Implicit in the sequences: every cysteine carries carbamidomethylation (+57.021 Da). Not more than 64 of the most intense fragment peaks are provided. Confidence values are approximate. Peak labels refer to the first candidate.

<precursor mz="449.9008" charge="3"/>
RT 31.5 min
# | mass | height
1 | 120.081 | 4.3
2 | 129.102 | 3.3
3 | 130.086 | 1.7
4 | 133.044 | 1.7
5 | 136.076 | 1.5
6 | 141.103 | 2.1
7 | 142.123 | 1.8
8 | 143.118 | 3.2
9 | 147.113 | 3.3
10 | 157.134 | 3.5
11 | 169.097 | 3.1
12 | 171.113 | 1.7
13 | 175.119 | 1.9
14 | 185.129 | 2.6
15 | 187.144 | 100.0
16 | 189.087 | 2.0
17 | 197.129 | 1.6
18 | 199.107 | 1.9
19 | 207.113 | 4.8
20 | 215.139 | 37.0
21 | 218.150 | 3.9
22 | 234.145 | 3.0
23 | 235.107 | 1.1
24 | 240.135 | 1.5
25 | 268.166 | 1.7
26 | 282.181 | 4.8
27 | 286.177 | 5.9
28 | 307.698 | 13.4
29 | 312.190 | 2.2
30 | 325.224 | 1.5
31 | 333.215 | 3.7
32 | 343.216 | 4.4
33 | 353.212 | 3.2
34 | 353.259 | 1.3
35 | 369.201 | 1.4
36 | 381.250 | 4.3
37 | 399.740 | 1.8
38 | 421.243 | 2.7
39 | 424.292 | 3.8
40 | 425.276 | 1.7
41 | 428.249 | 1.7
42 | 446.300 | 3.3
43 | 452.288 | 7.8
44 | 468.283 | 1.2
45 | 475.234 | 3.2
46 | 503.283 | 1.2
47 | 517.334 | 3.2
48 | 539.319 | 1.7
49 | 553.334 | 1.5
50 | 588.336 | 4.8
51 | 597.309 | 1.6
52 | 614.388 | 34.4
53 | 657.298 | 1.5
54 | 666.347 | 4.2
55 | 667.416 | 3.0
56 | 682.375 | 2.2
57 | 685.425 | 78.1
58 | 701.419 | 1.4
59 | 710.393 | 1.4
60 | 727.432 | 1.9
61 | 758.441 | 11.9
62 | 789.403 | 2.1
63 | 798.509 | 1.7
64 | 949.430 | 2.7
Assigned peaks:
175.119 y1+
789.403 y6+
949.430 y7+
185.129 b2+
286.177 b3+
268.166 b3-H2O+
381.250 b4-H2O+
157.134 a2+
133.044 imm(C(cam))
136.076 imm(Y)
Interpretation: LATLCSNLYHR
Est. probability: 0.90
Modifications: only the fixed ones | Molecular formula: C58H94N18O17S | Calculated monoisotopic mass: 1346.6765 Da | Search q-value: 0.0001 | Order not fixed by the main ion series: L1-A2, S6-H10
Probably mixed in: TIAPALVSK (2+, m/z 450.28): y1+ 147.113, b2+ 215.139, y2+ 234.145, y3+ 333.215, y4+ 446.300, y5+ 517.334, y6+ 614.388, y7+ 685.425, y8+ 798.509

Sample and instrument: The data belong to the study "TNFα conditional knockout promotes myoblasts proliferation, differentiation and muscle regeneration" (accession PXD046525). The sample under study is from Mus musculus. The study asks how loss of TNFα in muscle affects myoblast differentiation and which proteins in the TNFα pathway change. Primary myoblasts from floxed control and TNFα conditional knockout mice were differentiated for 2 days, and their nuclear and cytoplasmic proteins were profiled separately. Nuclear/cytoplasmic protein kit extraction, sonication, acetone precipitation, trypsin digestion, DTT/IAA; nanoLC (EASY-nLC 1200, 25 cm C18, 90 min gradient) on Orbitrap Exploris 480 with FAIMS (-45/-65 V), DDA top-25 HCD. Sample details: material: primary myoblasts; genotype: floxed control (Tnf flox); time: 2 days differentiation; extract: nuclear protein fraction. The proteins were cleaved with trypsin. The measurements used Orbitrap Exploris 480 as the mass spectrometer and HCD for fragmentation.